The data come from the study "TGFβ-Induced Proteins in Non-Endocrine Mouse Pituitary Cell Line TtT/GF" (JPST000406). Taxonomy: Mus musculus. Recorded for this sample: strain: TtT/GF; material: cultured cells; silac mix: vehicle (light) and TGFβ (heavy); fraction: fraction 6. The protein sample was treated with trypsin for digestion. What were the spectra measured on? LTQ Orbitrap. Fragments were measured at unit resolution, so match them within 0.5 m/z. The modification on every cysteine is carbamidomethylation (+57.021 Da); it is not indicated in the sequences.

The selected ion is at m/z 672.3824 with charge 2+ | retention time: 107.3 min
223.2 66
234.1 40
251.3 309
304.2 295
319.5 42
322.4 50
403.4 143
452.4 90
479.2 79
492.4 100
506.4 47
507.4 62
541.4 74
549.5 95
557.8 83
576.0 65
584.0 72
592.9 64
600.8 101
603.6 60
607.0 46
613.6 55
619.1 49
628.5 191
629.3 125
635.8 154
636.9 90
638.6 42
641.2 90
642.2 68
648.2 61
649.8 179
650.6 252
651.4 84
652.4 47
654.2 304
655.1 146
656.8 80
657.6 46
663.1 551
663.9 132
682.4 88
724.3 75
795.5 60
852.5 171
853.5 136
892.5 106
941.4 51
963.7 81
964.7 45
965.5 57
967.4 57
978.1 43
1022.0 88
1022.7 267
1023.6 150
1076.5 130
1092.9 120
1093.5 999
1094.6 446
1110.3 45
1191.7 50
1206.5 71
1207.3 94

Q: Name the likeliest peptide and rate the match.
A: HLAGLGLTEAIDK[+6.0201]
Estimated confidence: 0.99

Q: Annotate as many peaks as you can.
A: 223.2 (a2) | 251.3 (b2) | 304.2 (b3-H2O) | 322.4 (b3) | 452.4 (y4) | 492.4 (b5) | 549.5 (b6) | 663.1 (parent-H2O²⁺) | 682.4 (y6) | 795.5 (y7) | 852.5 (y8) | 892.5 (b9) | 963.7 (b10) | 964.7 (b10 isotope) | 965.5 (y9) | 1022.7 (y10) | 1023.6 (y10 isotope) | 1076.5 (b11) | 1093.5 (y11) | 1094.6 (y11 isotope) | 1191.7 (b12)

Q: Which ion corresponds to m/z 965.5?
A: The peak at m/z 965.5 is assigned to y9, which represents the last 9 residues (LGLTEAIDK), charge 1+.

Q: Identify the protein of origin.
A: Serpin H1 (Serpinh1, P19324), residues 319 to 331.